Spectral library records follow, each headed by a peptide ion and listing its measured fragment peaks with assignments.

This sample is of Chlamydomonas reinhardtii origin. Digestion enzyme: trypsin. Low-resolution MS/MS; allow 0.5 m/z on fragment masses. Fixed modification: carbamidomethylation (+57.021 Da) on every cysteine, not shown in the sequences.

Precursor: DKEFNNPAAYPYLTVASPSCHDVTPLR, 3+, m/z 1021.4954
585.4 16.9 [y5] / 591.5 18.3 [y10++] / 634.4 10.0 [b5] /
635.3 9.2 / 670.4 13.3 [y12++] / 700.4 13.7 [y6] /
714.4 8.6 / 731.4 10.9 / 748.3 12.3 [b6] /
756.2 33.1 / 770.4 9.3 [y14++] / 795.5 11.8 /
803.7 8.9 / 812.8 9.3 [b14++] / 837.3 12.4 [y7] /
845.2 8.9 / 857.6 12.2 / 860.1 18.2 /
861.0 11.0 / 875.1 14.8 / 889.4 8.2 /
953.8 46.0 / 954.7 40.3 / 957.3 47.8 [y17++] /
958.4 25.4 / 959.3 15.7 / 961.6 13.0 /
981.2 12.0 [b18-H2O++] / 983.4 7.8 [y26+++] / 987.6 16.1 [b9] /
995.2 8.9 / 1002.8 15.6 / 1003.5 8.8 /
1004.3 13.3 / 1038.4 11.6 / 1039.2 11.4 /
1074.2 13.4 [y19++] / 1084.5 8.9 [y9] / 1109.8 8.1 [y20++] /
1150.5 26.4 [b10] / 1151.4 12.4 [b10 iso1] / 1158.2 100.0 [y21++] /
1159.1 43.1 / 1181.6 67.4 [y10] / 1182.5 29.5 [y10 iso1] /
1183.5 10.2 / 1192.1 93.1 / 1192.8 52.8 /
1193.5 8.9 / 1215.8 8.7 / 1239.8 10.8 [b22++] /
1249.2 8.0 / 1268.6 36.0 [y11] / 1269.6 20.1 [y11 iso1] /
1272.9 8.0 / 1289.2 12.7 [b23++] / 1330.7 9.4 [b24-H2O++] /
1339.7 61.8 [y12 or b24++] / 1340.7 32.9 / 1341.7 10.4 /
1345.5 13.0 / 1346.4 25.7 / 1411.2 11.8 /
1539.7 12.8 [y14]
Probability correct: 0.99

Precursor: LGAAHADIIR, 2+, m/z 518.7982
171.1 6.3 [b2] / 175.1 6.6 [y1] / 197.1 5.0 /
242.2 9.7 [b3] / 281.1 4.2 / 285.2 7.5 /
288.3 3.5 [y2] / 299.1 3.7 / 313.2 4.6 [b4] /
362.8 51.7 [y6++] / 380.7 5.8 / 394.3 5.2 /
398.4 28.8 [y7++] / 401.3 33.0 [y3] / 402.3 6.8 [y3 iso1] /
405.2 4.4 / 411.9 6.1 / 422.3 10.8 /
433.9 38.6 [y8++] / 450.3 26.5 [b5] / 451.2 6.1 [b5 iso1] /
456.5 9.8 / 462.5 65.3 [y9++] / 479.0 3.5 /
493.4 5.4 [a6] / 495.3 4.5 / 496.4 4.1 /
497.2 3.8 / 498.2 3.5 / 499.3 6.2 [y4-NH3] /
500.2 8.6 / 501.1 11.4 / 503.1 12.1 /
504.0 5.0 / 505.4 5.1 / 506.9 5.4 /
507.7 12.2 / 509.6 34.1 [precursor-H2O++] / 510.4 27.2 /
511.3 3.5 / 512.1 10.6 / 532.9 4.0 /
536.8 4.4 / 546.5 3.6 / 551.6 59.2 /
553.0 6.1 / 560.9 8.9 / 564.2 100.0 /
587.4 57.4 [y5] / 588.4 17.7 [y5 iso1] / 599.2 4.3 /
620.4 38.0 / 636.3 17.0 [b7] / 637.4 6.3 [b7 iso1] /
645.5 7.6 / 654.5 6.1 / 693.6 5.9 /
724.5 52.1 [y6] / 725.4 16.2 [y6 iso1] / 749.4 5.4 [b8] /
795.4 9.4 [y7] / 796.5 3.9 [y7 iso1] / 822.5 4.0 /
862.5 9.8 [b9]
Probability correct: 0.99

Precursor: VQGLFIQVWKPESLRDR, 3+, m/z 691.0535
228.1 2.7 [b2] / 285.2 2.3 [b3] / 347.1 2.3 /
361.2 2.3 / 500.8 2.7 [y8++] / 551.2 5.4 /
590.1 2.7 / 591.2 2.6 / 594.5 2.5 /
603.3 4.5 / 615.6 9.7 [y15+++] / 619.0 2.3 /
624.5 2.3 / 630.4 2.8 / 635.3 7.5 /
636.2 3.7 / 638.2 11.4 / 643.3 3.2 [y10++] /
644.0 2.8 / 646.5 3.0 [y5] / 652.4 9.0 /
653.0 3.8 / 654.4 2.7 / 658.3 10.2 [b6 or y16+++] /
659.4 2.3 / 660.4 2.7 / 663.5 2.7 /
666.5 2.3 / 672.6 11.4 / 673.5 13.8 /
674.5 10.2 / 678.7 4.5 / 679.6 22.4 /
681.6 14.1 / 682.5 4.5 / 707.6 8.3 [y11++] /
726.7 2.2 / 736.0 3.9 / 743.2 4.1 /
764.3 13.2 [y12++] / 791.8 2.5 / 799.6 6.6 /
800.5 5.1 / 810.3 7.0 / 837.7 30.2 [y13++] /
838.5 6.5 / 850.3 5.5 / 856.9 4.7 /
871.8 5.1 / 872.7 4.4 / 874.7 2.5 /
891.5 5.9 / 892.5 4.4 / 894.1 2.7 [y14++] /
894.7 4.3 / 905.7 2.9 / 913.8 4.9 /
914.7 2.4 / 920.4 4.4 / 921.4 8.7 /
922.8 100.0 [y15++] / 923.6 21.3 / 949.3 5.2 /
986.8 3.2
Probability correct: 0.99